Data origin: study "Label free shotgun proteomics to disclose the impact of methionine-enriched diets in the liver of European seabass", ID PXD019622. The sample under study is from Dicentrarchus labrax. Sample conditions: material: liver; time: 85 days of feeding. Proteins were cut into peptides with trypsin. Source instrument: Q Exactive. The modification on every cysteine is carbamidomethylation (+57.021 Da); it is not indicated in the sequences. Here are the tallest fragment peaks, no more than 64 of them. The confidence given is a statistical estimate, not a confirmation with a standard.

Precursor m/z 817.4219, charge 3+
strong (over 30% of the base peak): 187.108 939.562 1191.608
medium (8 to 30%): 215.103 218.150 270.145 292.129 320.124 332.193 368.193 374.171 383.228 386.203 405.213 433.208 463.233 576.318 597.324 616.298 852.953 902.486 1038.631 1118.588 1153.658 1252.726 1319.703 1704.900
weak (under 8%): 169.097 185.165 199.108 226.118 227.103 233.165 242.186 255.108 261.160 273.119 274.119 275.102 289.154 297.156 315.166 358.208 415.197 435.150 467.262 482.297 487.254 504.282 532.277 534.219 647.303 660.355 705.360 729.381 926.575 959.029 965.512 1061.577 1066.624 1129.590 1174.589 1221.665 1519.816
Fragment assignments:
187.108,a2
1191.608,y10
320.124,int. DGF
852.953,y16²⁺
433.208,int. DGFL
463.233,y4
215.103,b2
1118.588,y21²⁺
902.486,y17²⁺
1319.703,y11
332.193,y3
374.171,int. PEF
576.318,y5
1704.900,y16
616.298,int. PEFIE
218.150,y2
705.360,y6
487.254,int. PEFI
959.029,y18²⁺
729.381,int. PEFIEI
647.303,b6
261.160,int. FL
233.165,int. FL-CO
199.108,int. PE-CO
227.103,int. PE
315.166,y3-NH3
242.186,int. LK
1519.816,y13
965.512,y8
534.219,b5
1174.589,y10-NH3
660.355,y11²⁺
273.119,int. GGAS
Proposed sequence: DVDGFLVGGASLKPEFIEIMNAK
Probability correct: 90%
Mods: none | Precursor error: -5.1 ppm | Explained intensity: 64% | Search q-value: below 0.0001 | Observed mass: 2449.244 Da | Stretches of unproven order: D1-V2, D3-F5, G8-A10, S11-L12, P14-E15, F16-I17, A22-K23